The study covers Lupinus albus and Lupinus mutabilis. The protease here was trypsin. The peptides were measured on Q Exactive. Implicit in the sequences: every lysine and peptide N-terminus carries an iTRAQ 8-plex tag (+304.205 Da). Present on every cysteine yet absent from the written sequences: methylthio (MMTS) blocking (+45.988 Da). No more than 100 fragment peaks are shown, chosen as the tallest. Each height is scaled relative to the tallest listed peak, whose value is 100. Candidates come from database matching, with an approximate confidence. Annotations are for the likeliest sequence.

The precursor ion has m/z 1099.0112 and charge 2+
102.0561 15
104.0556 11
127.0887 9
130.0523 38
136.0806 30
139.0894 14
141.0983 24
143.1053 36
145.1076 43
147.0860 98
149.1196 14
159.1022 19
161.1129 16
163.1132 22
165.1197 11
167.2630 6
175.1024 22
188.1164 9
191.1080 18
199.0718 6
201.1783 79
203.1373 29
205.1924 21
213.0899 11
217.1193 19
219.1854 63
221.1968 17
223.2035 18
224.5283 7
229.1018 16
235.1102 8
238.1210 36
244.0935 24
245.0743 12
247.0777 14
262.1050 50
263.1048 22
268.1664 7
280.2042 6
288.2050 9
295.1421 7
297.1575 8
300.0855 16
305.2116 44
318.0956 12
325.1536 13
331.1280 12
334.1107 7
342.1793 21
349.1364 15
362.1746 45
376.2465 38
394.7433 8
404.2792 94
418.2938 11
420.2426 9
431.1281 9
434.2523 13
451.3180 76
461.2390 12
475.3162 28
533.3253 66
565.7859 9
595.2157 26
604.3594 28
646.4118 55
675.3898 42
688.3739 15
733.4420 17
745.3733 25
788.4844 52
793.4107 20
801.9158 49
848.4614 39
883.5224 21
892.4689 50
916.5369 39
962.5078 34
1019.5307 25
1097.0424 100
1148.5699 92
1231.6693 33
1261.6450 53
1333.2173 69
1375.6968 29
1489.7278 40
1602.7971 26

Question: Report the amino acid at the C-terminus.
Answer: Q (glutamine).

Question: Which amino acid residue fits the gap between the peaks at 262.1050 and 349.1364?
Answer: It works out to 87.0314, which fits serine (S) (residue mass 87.0320).

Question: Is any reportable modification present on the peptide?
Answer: No modifications to list.

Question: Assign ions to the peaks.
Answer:
- 262.1050: y2
- 349.1364: y3
- 404.2792: b1
- 533.3253: b2
- 646.4118: b3
- 733.4420: b4
- 848.4614: b5
- 962.5078: b6
- 1019.5307: b7
- 1148.5699: b8
- 1261.6450: b9
- 1375.6968: b10
- 1489.7278: b11
- 1602.7971: b12
- 130.0523: y1-NH3
- 244.0935: y2-H2O
- 245.0743: y2-NH3
- 331.1280: y3-H2O
- 342.1793: int LNN
- 102.0561: imm E
- 104.0556: imm M
- 305.2116: cleaved tag

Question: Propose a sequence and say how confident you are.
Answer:
1. VELSDNGELNNLMDSDQ | 99%

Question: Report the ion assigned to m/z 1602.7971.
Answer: m/z 1602.7971 is b12: the first 12 residues (VELSDNGELNNL), charge 1+.

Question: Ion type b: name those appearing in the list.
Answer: b1, b2, b3, b4, b5, b6, b7, b8, b9, b10, b11 and b12.

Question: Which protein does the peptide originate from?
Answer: Glycine cleavage system H protein (Lalb_Chr05g0219671, A0A6A5ML74, Lupinus albus), residues 127 to 143; the same sequence is also encoded elsewhere (other genes: 2).

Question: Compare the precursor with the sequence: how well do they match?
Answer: Since the calculated m/z is 1099.0152, the error works out to -3.7 ppm.